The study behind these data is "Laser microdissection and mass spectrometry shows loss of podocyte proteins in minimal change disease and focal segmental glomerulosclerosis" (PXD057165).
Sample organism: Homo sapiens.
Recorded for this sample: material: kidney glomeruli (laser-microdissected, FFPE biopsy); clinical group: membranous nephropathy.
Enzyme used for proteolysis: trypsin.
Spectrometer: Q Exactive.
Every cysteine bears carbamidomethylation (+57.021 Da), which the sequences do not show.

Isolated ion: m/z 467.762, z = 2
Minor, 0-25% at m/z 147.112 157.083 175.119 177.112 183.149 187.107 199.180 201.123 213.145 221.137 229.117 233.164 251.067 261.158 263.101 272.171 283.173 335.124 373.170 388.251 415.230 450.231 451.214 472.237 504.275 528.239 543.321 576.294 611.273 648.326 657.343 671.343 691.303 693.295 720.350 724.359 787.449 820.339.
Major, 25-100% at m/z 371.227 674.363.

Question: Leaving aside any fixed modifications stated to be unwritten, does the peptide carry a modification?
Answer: No, none to report.

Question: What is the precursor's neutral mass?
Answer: Neutral mass: 933.509 Da; formula: (m/z − 1.00728) × 2.

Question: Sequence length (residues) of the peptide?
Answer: 8 residues long.

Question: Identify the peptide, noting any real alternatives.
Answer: FLMKGPNK
Conf.: 99%

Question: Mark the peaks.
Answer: 674.363 -> b(6), 272.171 -> y(5) 2+, 233.164 -> a(2), 415.230 -> y(4), 543.321 -> y(5), 261.158 -> b(2), 147.112 -> y(1), 787.449 -> y(7), 657.343 -> b(6)-NH3

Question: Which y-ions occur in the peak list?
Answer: y1, y4, y5 and y7.

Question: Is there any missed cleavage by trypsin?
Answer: 1 found, after K4.